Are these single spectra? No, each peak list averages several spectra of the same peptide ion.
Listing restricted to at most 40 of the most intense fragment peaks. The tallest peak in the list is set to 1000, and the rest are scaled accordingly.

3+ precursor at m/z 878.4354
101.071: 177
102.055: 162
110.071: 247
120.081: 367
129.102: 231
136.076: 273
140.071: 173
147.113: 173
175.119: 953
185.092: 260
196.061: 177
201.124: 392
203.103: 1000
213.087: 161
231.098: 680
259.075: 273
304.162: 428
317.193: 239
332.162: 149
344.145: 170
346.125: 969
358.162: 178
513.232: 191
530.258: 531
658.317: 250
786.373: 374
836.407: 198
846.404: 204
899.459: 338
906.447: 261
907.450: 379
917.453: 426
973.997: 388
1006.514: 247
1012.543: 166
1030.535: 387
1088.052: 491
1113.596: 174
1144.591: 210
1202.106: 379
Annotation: 203.103 [a2], 346.125 [b3], 175.119 [y1], 231.098 [b2], 530.258 [y4], 1088.052 [y18²⁺], 304.162 [y2], 917.453 [y15²⁺], 973.997 [y16²⁺], 1030.535 [y17²⁺], 1202.106 [y20²⁺], 786.373 [y6], 899.459 [y7], 658.317 [y5], 1144.591 [y19²⁺], 513.232 [y4-NH3], 358.162 [internal EDI], 101.071 [imm(Q)], 1113.596 [y9], 344.145 [internal DID], 1012.543 [y8], 102.055 [imm(E)], 213.087 [b2-H2O]
Match: TEDIDLINVINEETLLQQPEER, carrying a sodium ion in place of a proton (+21.982 Da) at an undetermined site
Match confidence: very high
Source protein: Hydroxyacylglutathione hydrolase GloB (gloB, P0AC84); Location: 219-240

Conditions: Biological source: Escherichia coli. Tandem mass spectra were obtained by HCD.